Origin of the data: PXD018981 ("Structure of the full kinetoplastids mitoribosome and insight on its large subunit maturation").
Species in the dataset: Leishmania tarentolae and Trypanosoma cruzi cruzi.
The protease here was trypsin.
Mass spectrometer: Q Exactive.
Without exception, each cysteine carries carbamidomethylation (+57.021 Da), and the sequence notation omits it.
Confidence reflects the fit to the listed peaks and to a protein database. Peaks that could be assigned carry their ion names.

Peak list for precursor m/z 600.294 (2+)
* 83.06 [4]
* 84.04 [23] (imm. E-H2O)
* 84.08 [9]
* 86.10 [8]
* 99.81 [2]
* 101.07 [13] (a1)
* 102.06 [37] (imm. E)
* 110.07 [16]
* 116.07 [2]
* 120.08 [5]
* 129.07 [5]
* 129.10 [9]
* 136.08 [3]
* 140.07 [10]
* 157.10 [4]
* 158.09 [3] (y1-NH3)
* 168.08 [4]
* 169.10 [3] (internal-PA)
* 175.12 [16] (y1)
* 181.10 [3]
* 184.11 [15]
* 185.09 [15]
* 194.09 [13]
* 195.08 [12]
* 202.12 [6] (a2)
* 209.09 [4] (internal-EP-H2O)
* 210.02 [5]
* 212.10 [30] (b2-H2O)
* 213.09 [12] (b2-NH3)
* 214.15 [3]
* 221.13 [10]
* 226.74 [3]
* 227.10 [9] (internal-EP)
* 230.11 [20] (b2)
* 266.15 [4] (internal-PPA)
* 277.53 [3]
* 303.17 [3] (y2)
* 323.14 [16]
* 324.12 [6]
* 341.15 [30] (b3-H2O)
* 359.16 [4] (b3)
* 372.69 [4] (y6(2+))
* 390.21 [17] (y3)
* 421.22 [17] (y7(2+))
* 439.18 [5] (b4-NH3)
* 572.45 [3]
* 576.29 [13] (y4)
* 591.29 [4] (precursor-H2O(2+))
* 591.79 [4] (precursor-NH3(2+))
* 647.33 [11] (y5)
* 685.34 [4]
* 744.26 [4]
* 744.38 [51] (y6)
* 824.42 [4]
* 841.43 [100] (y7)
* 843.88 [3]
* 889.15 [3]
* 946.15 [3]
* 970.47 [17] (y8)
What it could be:
1. QTEPPAWSQR	0.99
PTMs: none
Elemental formula: C52H78N16O17
Theoretical neutral mass: 1198.5731 Da
Explained intensity: 69%
Backbone bonds with an ion: 8 of 9
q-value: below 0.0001
Protein: A-kinase anchor protein 7-like phosphoesterase domain-containing protein (LtaPh_3207000, A0A640KNW8)
Residues: 60-69